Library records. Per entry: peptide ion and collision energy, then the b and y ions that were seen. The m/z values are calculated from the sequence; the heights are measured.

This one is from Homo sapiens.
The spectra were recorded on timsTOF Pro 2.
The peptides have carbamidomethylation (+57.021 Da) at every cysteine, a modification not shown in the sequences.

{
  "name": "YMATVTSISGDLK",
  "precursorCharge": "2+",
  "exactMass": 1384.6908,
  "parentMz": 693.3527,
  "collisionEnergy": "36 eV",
  "peak_list": [[295.111, 15, "b(2)"], [366.148, 64, "b(3)"], [467.196, 53, "b(4)"], [632.361, 54, "y(6)"], [719.393, 32, "y(7)"], [820.441, 100, "y(8)"], [919.509, 51, "y(9)"], [954.460, 44, "b(9)"], [1020.557, 38, "y(10)"], [1091.594, 36, "y(11)"], [1222.635, 47, "y(12)"]]
}

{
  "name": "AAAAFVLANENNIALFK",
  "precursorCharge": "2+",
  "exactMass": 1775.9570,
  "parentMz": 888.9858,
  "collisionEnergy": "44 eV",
  "peak_list": [[214.119, 39, "b(3)"], [285.156, 41, "b(4)"], [294.181, 35, "y(2)"], [407.265, 32, "y(3)"], [432.224, 55, "b(5)"], [478.302, 20, "y(4)"], [531.293, 100, "b(6)"], [591.386, 24, "y(5)"], [644.377, 30, "b(7)"], [705.429, 17, "y(6)"], [715.414, 39, "b(8)"], [819.472, 17, "y(7)"], [948.515, 32, "y(8)"], [958.499, 18, "b(10)"], [1062.558, 41, "y(9)"], [1133.595, 24, "y(10)"], [1246.679, 17, "y(11)"], [1345.747, 18, "y(12)"]]
}

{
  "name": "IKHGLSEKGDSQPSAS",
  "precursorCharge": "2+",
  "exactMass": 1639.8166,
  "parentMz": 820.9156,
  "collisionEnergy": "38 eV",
  "peak_list": [[361.172, 35, "y(4)"], [436.267, 71, "b(4)"], [549.351, 66, "b(5)"], [765.425, 18, "b(7)"], [876.406, 16, "y(9)"], [1152.601, 19, "b(11)"], [1205.564, 19, "y(12)"], [1262.586, 32, "y(13)"], [1280.659, 100, "b(12)"], [1399.645, 18, "y(14)"]]
}